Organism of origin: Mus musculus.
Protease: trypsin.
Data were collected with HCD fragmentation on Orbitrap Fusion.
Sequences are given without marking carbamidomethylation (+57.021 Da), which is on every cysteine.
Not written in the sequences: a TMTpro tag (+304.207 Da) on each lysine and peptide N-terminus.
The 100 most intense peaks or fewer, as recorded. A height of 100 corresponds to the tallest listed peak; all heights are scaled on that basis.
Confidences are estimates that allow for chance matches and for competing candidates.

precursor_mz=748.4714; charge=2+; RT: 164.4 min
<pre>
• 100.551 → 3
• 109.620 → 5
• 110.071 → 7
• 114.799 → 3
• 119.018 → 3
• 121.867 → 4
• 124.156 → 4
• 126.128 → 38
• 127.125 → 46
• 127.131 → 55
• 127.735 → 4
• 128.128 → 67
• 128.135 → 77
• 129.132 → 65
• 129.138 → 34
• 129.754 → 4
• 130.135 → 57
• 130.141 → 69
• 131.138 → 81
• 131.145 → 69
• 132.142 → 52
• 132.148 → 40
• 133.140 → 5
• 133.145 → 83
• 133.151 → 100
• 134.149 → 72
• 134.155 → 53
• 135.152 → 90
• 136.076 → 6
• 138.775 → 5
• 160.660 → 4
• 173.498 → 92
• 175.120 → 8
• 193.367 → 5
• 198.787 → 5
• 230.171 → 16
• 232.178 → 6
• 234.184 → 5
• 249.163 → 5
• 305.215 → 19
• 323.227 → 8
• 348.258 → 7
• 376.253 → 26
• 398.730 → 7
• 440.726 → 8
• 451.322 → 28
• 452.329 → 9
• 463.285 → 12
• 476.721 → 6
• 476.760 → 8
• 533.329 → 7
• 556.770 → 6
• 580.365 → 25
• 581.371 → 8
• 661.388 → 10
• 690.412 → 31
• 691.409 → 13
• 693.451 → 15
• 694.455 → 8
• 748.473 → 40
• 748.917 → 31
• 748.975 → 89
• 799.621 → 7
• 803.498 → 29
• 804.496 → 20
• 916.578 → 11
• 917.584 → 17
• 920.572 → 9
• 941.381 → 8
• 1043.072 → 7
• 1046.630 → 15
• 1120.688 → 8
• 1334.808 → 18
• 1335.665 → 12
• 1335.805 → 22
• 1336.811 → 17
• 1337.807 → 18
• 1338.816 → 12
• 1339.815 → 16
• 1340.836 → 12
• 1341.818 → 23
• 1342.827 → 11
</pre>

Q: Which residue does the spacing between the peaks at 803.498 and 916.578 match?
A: The spacing of 113.080 matches leucine or isoleucine (L/I), whose residue mass is 113.084.

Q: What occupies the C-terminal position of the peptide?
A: The residue is lysine (K).

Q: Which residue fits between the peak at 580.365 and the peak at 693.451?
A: A residue mass of 113.084, that of leucine or isoleucine (L/I), matches the observed gap of 113.086.

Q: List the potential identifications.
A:
1. ASLNLIEK (prob. 99%)

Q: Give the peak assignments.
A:
m/z 126.128: reporter
m/z 127.125: reporter
m/z 127.131: reporter
m/z 128.128: reporter
m/z 128.135: reporter
m/z 129.132: reporter
m/z 129.138: reporter
m/z 130.135: reporter
m/z 130.141: reporter
m/z 131.138: reporter
m/z 131.145: reporter
m/z 132.142: reporter
m/z 132.148: reporter
m/z 133.140: reporter
m/z 133.145: reporter
m/z 133.151: reporter
m/z 134.149: reporter
m/z 134.155: reporter
m/z 135.152: reporter
m/z 305.215: intact tag
m/z 348.258: a1
m/z 376.253: b1
m/z 451.322: y1
m/z 452.329: y1 M+1
m/z 463.285: b2
m/z 580.365: y2
m/z 581.371: y2 M+1
m/z 690.412: b4
m/z 693.451: y3
m/z 694.455: y3 M+1
m/z 748.473: p^2
m/z 803.498: b5
m/z 804.496: b5 M+1
m/z 916.578: b6
m/z 920.572: y5
m/z 1120.688: y7

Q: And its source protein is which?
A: Importin subunit alpha-1 (Kpna2, P52293), residues 487 to 494.

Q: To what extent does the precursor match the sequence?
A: Computed m/z 748.4706, giving +1.1 ppm error.

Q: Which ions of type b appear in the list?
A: b1, b2, b4, b5 and b6.

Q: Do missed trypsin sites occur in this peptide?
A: No.